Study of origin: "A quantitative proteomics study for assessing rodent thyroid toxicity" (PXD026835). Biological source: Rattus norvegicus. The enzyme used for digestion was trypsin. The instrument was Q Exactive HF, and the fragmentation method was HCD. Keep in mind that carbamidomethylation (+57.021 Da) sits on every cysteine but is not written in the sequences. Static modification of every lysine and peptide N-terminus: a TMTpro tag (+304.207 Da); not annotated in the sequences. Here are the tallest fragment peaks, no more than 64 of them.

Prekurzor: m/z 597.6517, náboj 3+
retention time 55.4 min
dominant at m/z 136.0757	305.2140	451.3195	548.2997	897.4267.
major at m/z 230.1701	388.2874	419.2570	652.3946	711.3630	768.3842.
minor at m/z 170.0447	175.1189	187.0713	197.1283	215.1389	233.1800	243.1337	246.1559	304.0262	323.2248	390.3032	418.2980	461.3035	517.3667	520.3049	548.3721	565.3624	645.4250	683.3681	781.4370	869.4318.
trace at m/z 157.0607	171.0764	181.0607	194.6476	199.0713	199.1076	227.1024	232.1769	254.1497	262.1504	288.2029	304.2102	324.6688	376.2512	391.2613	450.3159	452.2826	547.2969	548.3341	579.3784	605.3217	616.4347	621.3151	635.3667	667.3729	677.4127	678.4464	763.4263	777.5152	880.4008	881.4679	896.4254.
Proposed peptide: NEYGELESNK, probability 99%
Elemental formula: C65[13C]14H125N15[15N]4O27
Precursor mass error: -0.6 ppm
Bond coverage: 9 of 9
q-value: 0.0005
Protein match: Protein-glutamine gamma-glutamyltransferase 2 (Tgm2, Q9WVJ6)
Position in protein: 318-327
Measured neutral mass: 1789.933 Da
Residues whose order the peaks leave open: none
Annotation: 136.0757 -> immonium Y, 187.0713 -> internal GE, 215.1389 -> internal EL-CO, 243.1337 -> internal EL, 305.2140 -> intact tag, 391.2613 -> a1, 419.2570 -> b1, 451.3195 -> y1, 520.3049 -> a2, 548.2997 -> b2, 548.3341 -> y2-NH3, 565.3624 -> y2, 635.3667 -> y3-NH3, 652.3946 -> y3, 683.3681 -> a3, 711.3630 -> b3, 763.4263 -> y4-H2O, 768.3842 -> b4, 781.4370 -> y4, 869.4318 -> a5, 880.4008 -> b5-NH3, 897.4267 -> b5